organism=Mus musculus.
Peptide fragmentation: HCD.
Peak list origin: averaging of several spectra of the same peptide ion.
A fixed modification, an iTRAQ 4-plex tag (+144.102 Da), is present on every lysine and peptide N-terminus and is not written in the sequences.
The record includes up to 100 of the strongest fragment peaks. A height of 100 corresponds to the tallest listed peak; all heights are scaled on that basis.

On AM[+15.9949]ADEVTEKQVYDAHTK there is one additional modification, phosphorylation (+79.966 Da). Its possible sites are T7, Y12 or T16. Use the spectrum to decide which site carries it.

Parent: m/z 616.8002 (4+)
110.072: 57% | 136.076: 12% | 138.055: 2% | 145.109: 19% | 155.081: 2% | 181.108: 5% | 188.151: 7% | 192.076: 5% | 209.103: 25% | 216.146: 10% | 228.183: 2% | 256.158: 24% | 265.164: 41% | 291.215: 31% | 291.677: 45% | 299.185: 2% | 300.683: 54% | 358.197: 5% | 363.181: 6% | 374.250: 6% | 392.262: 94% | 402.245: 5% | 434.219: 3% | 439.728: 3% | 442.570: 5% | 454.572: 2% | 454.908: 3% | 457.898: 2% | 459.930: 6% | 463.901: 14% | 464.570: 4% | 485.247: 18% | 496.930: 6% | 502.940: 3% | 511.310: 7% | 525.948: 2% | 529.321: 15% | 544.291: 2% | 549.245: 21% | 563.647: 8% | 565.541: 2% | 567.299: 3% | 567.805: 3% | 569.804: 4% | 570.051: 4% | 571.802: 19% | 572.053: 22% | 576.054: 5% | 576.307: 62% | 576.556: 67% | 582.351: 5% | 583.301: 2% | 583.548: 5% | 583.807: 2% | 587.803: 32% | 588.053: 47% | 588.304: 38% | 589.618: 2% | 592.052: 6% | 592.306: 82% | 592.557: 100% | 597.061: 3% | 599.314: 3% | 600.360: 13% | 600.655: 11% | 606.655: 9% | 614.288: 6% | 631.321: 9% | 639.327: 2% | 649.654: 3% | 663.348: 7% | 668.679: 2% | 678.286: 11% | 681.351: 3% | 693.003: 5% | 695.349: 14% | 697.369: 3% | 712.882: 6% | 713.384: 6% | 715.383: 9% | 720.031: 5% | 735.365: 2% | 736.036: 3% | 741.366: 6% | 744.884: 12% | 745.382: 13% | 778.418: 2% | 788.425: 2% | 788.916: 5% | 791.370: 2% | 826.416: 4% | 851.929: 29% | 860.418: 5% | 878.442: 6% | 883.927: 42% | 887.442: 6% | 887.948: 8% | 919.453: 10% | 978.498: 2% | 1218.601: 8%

The peptide is AM[+15.9949]ADEVT[+79.9663]EKQVYDAHTK; the site is T7. There is a fit between y9 3+ at 459.930, y10 3+ at 502.940 and y6 at 878.442 and T7, and none between y9 3+ at 459.930, y10 3+ at 502.940 and y6 at 878.442 and Y12. Looking at y3 2+ at 265.164, y4 2+ at 300.683 and y2 at 392.262, the match is with T7, not with T16.

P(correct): 0.99
Assigned peaks:
immonium H 110.072
immonium Y 136.076
whole tag 145.109
int AH-CO 181.108
a1 188.151
int AH 209.103
b1 216.146
y3-H2O 2+ 256.158
y3 2+ 265.164
y1 291.215
y4-H2O 2+ 291.677
b2-CH4SO 299.185
y4 2+ 300.683
y5 2+ 358.197
b2 363.181
y2-H2O 374.250
y2 392.262
int EK 402.245
b3 434.219
y6 2+ 439.728
y9 3+ 459.930
b4-CH4SO 485.247
y10 3+ 502.940
y3-H2O 511.310
y3 529.321
y8-H2O 2+ 544.291
b4 549.245
y4-H2O 582.351
parent-H3PO4 4+ 592.306
parent-H3PO4 4+ isotope 592.557
y4 600.360
b5-CH4SO 614.288
b9-H3PO4 2+ 631.321
b5 678.286
b10-H3PO4 2+ 695.349
y5-H2O 697.369
y5 715.383
b11-H3PO4 2+ 744.884
b11-H3PO4 2+ isotope 745.382
b12-H3PO4 2+ 826.416
y6 878.442
b13-H3PO4 2+ 883.927
b14-H3PO4 2+ 919.453